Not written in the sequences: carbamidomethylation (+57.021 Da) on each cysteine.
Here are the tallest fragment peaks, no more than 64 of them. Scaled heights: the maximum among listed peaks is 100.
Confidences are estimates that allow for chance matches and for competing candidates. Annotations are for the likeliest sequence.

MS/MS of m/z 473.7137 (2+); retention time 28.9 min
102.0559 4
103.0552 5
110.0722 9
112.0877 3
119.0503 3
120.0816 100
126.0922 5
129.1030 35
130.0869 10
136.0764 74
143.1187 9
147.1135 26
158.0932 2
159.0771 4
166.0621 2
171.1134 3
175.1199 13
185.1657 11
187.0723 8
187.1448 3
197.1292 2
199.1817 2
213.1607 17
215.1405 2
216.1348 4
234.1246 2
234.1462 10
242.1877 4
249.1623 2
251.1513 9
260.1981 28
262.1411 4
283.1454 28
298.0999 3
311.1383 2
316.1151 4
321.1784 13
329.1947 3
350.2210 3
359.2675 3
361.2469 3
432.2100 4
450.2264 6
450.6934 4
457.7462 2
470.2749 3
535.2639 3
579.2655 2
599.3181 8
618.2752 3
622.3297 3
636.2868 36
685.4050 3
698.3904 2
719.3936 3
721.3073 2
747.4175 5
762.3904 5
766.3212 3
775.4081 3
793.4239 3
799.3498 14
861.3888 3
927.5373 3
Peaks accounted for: 147.1135 y1 +K; 234.1462 y2 +S; 321.1784 y3 +S; 450.2264 y4 +E; 579.2655 y5 +E; 636.2868 y6 +G; 799.3498 y7 +Y; 311.1383 b2 +FY; 129.1030 y1-H2O; 130.0869 y1-NH3; 216.1348 y2-H2O; 432.2100 y4-H2O; 618.2752 y6-H2O; 283.1454 a2; 159.0771 int(GE-CO); 187.0723 int(GE); 316.1151 int(GEE); 102.0559 immonium E; 120.0816 immonium F; 136.0764 immonium Y
Best match: FYGEESSK
Conf.: 99%
Modifications: none | Chemical formula: C42H59N9O16 | Precursor mass error: +5.1 ppm | Intensity explained: 64% | Bonds covered: 7 of 7 | Protein's organism: Candida albicans | Neutral mass: 945.413 Da | Residues whose order the peaks leave open: none

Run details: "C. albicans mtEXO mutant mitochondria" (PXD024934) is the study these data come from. Species: Candida albicans. Digested with trypsin. Run on LTQ Orbitrap Elite, fragmented with HCD.